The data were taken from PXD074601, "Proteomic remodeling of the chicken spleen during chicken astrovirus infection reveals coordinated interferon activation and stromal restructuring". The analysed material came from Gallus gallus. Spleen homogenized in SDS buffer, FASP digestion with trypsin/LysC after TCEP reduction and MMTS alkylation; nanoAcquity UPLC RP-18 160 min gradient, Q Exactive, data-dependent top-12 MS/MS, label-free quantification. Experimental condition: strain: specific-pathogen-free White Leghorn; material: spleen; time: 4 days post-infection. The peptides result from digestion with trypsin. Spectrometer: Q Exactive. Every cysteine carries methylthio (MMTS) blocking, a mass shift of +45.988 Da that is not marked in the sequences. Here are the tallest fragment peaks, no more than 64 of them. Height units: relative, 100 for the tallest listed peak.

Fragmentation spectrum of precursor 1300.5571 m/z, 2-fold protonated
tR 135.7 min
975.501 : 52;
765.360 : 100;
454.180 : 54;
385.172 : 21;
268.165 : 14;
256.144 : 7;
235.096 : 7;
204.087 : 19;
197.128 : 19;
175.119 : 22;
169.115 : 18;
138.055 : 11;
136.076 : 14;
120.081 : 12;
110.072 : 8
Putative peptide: VPATDFDDEFDDEEPLPTIGTCK
How sure: 60%
Could also be: none close
Neutral mass: 2599.100 Da
Assignments: 765.360 (y7), 454.180 (y4), 975.501 (y9), 385.172 (internal PATD), 197.128 (b2), 268.165 (b3), 120.081 (imm(F))